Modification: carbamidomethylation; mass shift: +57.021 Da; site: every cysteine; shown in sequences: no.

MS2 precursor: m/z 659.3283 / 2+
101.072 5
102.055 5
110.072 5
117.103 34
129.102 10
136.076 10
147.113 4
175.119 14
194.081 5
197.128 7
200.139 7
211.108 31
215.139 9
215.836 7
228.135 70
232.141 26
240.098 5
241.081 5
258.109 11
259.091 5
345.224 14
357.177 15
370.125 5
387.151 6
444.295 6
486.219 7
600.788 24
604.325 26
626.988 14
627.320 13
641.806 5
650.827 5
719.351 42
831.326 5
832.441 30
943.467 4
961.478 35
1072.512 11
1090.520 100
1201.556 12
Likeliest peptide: VQEEIDCVIGR (0.99)
Chemical formula: C54H92N16O20S | Error: +2.0 ppm | Matched intensity: 79% | Bonds covered: 9 of 10 | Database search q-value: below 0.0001 | Source protein: unspecific monooxygenase (Cyp2c65, Q148B1) | Position in protein: 323-333 | Protein's organism: Mus musculus | Precursor neutral mass: 1316.642 Da | Residues whose order the peaks leave open: V1-Q2
Peak identities: 101.072 -> Q immonium; 102.055 -> E immonium; 175.119 -> y1; 200.139 -> a2; 211.108 -> b2-17; 228.135 -> b2; 232.141 -> y2; 240.098 -> int. QE-18; 241.081 -> int. EE-18; 258.109 -> int. QE; 259.091 -> int. EE; 345.224 -> y3; 357.177 -> b3; 387.151 -> int. QEE; 444.295 -> y4; 486.219 -> b4; 600.788 -> y10-18^2+; 604.325 -> y5; 719.351 -> y6; 832.441 -> y7; 943.467 -> y8-18; 961.478 -> y8; 1072.512 -> y9-18; 1090.520 -> y9; 1201.556 -> y10-17

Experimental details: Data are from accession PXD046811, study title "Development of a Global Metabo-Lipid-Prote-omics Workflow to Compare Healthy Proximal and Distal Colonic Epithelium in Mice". This one is from Mus musculus. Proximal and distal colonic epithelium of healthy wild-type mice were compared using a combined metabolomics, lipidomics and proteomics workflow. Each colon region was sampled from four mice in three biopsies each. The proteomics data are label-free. Recorded for this sample: genotype: wild type; health: healthy. Proteins were proteolysed with trypsin. Note that the data were acquired on Q Exactive HF-X with HCD fragmentation.